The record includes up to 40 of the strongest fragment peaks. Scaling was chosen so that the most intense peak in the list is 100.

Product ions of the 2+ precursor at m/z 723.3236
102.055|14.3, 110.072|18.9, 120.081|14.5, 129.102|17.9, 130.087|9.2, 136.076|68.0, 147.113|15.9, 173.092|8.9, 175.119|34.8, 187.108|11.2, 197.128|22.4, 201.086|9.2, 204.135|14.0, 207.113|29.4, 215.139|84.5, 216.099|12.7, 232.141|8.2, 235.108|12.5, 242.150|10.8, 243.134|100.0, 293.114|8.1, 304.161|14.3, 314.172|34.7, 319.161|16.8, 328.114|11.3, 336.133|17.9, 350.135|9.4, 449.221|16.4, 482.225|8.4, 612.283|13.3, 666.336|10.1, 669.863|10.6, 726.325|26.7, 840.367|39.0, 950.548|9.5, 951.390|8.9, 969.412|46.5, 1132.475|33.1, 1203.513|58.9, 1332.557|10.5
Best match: LEAYENN[Deamidated]YIC[Carbamidomethyl]R (0.65); or anything else (0.35)
Neutral mass: 1444.633 Da
Peak assignments: 175.119 -> y1; 726.325 -> y5; 840.367 -> y6; 969.412 -> y7; 1132.475 -> y8; 1203.513 -> y9; 1332.557 -> y10; 243.134 -> b2; 314.172 -> b3; 215.139 -> a2; 173.092 -> internal EA-28; 201.086 -> internal EA; 207.113 -> internal AY-28; 235.108 -> internal AY; 293.114 -> internal YE; 102.055 -> imm. E; 136.076 -> imm. Y

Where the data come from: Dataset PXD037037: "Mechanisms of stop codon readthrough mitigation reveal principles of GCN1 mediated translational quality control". The study's record names Caenorhabditis elegans and Homo sapiens. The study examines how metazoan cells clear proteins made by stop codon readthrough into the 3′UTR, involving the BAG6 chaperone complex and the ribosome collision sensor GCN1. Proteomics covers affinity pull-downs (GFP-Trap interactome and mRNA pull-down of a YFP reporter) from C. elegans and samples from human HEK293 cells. Protease used: trypsin. Fragmentation: HCD; instrument: Q Exactive HF.